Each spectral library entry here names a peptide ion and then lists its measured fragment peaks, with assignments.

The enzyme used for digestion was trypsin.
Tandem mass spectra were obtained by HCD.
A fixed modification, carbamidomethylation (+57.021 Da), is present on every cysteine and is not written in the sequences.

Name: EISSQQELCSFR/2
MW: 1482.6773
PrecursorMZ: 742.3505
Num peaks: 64
159.092 23
173.128 100
175.120 19 y1+
185.166 44
197.129 15
201.123 51
202.083 11
213.087 15
213.160 17
215.139 90 a2+
216.098 22
219.079 12
225.124 10 b2-H2O+
230.077 12
243.134 18 b2+
255.145 35
259.094 10
261.154 10
272.173 15
312.155 23 b3-H2O+
315.169 10
332.167 11
381.177 11
383.217 15
409.220 21 y3+
436.258 10
471.243 11
472.252 10
525.250 13 y8-H2O++
532.737 32
560.275 15
569.251 26 y4+
635.334 14
659.344 12
682.340 40 y5+
699.415 13
703.269 11
712.360 17
734.406 11
811.377 40 y6+
822.405 16
852.390 16
897.467 18
911.469 21
912.468 32
922.421 16
939.437 77 y7+
967.411 11
1007.499 11
1010.549 13
1050.465 15 y8-NH3+
1064.464 47
1067.495 28 y8+
1094.519 12
1140.572 11
1141.589 11
1151.500 23
1152.476 11
1154.532 29 y9+
1224.555 12
1241.562 79 y10+
1269.627 13
1270.630 28
1282.538 15
Probability: 99%